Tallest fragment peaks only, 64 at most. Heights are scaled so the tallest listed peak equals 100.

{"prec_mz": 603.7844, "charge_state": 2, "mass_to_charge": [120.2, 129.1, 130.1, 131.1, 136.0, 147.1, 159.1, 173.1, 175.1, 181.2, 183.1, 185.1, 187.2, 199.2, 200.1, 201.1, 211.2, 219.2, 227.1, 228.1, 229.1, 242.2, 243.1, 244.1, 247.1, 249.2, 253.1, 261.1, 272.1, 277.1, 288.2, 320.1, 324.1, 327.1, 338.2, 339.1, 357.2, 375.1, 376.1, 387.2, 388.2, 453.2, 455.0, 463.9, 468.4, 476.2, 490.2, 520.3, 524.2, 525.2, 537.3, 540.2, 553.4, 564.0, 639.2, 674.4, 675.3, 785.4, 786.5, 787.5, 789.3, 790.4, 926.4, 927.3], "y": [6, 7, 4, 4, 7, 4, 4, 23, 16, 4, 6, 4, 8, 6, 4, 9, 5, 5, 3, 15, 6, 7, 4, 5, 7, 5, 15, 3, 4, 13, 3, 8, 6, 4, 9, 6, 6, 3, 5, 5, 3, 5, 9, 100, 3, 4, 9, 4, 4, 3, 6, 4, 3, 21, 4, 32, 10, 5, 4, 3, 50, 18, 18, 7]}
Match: unassigned

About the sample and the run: organism=Rattus norvegicus. Recorded for this sample: strain: Sprague Dawley; material: ventral tegmental area tissue; extract: RIPA lysate, SDS-PAGE in-gel trypsin digest. Source instrument: Orbitrap Fusion Lumos. Fragment m/z values are accurate only to about 0.5.